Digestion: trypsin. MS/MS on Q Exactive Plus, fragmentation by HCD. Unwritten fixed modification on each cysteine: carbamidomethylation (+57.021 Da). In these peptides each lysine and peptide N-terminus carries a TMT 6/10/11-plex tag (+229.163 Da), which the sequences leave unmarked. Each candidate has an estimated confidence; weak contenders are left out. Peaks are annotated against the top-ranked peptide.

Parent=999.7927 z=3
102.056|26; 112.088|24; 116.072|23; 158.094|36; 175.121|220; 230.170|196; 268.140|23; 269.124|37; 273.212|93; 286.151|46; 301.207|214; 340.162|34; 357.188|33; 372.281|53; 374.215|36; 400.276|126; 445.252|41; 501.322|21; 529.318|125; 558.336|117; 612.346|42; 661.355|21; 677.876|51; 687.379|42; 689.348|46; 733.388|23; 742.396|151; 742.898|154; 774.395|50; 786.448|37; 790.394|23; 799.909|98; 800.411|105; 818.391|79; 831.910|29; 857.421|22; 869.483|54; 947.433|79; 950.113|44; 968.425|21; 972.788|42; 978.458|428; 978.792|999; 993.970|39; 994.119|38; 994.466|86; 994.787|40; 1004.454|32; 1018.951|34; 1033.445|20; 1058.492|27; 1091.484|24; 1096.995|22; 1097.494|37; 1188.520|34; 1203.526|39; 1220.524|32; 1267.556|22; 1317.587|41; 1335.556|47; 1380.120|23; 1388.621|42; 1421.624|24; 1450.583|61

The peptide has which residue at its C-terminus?
Arginine, symbol R.

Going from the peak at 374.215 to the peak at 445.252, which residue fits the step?
It works out to 71.037, which fits alanine (A) (residue mass 71.037).

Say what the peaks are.
175.121 is y1, 374.215 is y3, 445.252 is y4, 558.336 is y5, 687.379 is y6, 786.448 is y7, 774.395 is y13 2+, 831.910 is y14 2+, 301.207 is b1, 400.276 is b2, 529.318 is b3, 689.348 is b4, 818.391 is b5, 947.433 is b6, 1004.454 is b7, 1091.484 is b8, 1220.524 is b9, 1335.556 is b10, 1450.583 is b11, 968.425 is b15 2+, 158.094 is y1-NH3, 286.151 is y2-NH3, 357.188 is y3-NH3, 869.483 is y8-CH4SO, 742.396 is y13-CH4SO 2+, 799.909 is y14-CH4SO 2+, 273.212 is a1, 372.281 is a2, 501.322 is a3, 661.355 is a4, 790.394 is a5, 978.458 is p-CH4SO 3+, 994.119 is p-NH3 3+, 102.056 is immonium E, 112.088 is immonium R-NH3, 230.170 is cleaved tag, 742.898 is y13-CH4SO 2+ isotope, 800.411 is y14-CH4SO 2+ isotope, 978.792 is p-CH4SO 3+ isotope

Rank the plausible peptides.
AVECEEGSEDDESLREM(+15.99)VELAAQR
Assignment confidence: 99%

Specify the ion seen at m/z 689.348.
m/z 689.348 is assigned as b4, that is, the first 4 residues (AVEC), charge 1+.

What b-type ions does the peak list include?
b1, b2, b3, b4, b5, b6, b7, b8, b9, b10, b11 and b15.

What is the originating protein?
Cleavage and polyadenylation specificity factor subunit 3 (Cpsf3, Q9QXK7), residues 652 to 675.

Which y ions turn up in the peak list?
y1, y3, y4, y5, y6, y7, y13 and y14.